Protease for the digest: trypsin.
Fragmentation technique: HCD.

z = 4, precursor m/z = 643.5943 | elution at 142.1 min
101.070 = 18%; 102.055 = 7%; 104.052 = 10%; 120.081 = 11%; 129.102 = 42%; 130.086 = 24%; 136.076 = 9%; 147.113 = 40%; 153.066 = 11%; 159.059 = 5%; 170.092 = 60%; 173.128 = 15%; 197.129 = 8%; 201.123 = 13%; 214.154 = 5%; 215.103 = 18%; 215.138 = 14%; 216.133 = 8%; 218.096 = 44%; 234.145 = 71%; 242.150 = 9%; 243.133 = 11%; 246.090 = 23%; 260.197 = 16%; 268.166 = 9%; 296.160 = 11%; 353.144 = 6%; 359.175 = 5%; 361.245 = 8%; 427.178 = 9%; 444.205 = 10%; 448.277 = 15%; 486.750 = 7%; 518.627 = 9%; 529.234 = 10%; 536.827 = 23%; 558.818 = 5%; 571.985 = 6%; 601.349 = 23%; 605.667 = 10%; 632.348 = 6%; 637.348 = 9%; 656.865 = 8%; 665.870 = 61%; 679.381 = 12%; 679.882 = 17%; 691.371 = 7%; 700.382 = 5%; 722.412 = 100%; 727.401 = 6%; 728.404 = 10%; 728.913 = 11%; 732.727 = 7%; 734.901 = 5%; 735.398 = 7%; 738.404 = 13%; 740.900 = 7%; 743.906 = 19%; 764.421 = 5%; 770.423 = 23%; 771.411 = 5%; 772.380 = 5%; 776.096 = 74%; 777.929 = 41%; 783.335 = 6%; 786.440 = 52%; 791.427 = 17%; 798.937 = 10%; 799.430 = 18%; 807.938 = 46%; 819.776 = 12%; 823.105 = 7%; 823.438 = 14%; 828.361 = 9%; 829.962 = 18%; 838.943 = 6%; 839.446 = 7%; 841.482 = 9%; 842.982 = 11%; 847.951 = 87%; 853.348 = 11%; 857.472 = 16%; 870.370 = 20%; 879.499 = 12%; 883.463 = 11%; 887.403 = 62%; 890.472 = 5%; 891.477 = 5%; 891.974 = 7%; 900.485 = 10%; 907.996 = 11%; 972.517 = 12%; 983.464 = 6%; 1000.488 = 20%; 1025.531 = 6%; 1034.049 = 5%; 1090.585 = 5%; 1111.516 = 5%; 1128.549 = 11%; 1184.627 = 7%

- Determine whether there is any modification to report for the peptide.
  No.

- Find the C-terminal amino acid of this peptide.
  K (lysine).

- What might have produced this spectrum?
  1. NMIREQDLQLEELRQQVSTLK: high, 99%

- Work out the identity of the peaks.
  101.070 [immonium Q], 102.055 [immonium E], 104.052 [immonium M], 129.102 [y1-H2O], 130.086 [y1-NH3], 147.113 [y1], 197.129 [TL-H2O internal], 214.154 [LQ-CO internal], 215.138 [TL internal], 218.096 [a2], 242.150 [LQ internal], 243.133 [LE internal], 246.090 [b2], 260.197 [y2], 359.175 [b3], 361.245 [y3], 444.205 [b7++], 448.277 [y4], 529.234 [REQD internal], 536.827 [y9++], 601.349 [y10++], 656.865 [y11-H2O++], 665.870 [y11++], 722.412 [y12++], 738.404 [y18+++], 772.380 [b6], 776.096 [y19+++], 777.929 [y13-NH3++], 786.440 [y13++], 819.776 [y20+++], 842.982 [y14++], 870.370 [b7-NH3], 887.403 [b7], 983.464 [b8-NH3], 1000.488 [b8], 1111.516 [b9-NH3], 1128.549 [b9]

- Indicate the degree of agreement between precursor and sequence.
  A theoretical m/z of 643.5944 puts the error at -0.2 ppm.

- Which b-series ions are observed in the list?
  b2, b3, b6, b7, b8 and b9.

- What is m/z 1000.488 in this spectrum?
  You are looking at b8 at m/z 1000.488, which corresponds to the first 8 residues (NMIREQDL), charge 1+.

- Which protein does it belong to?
  General vesicular transport factor p115 (USO1, O60763), residues 657 to 677.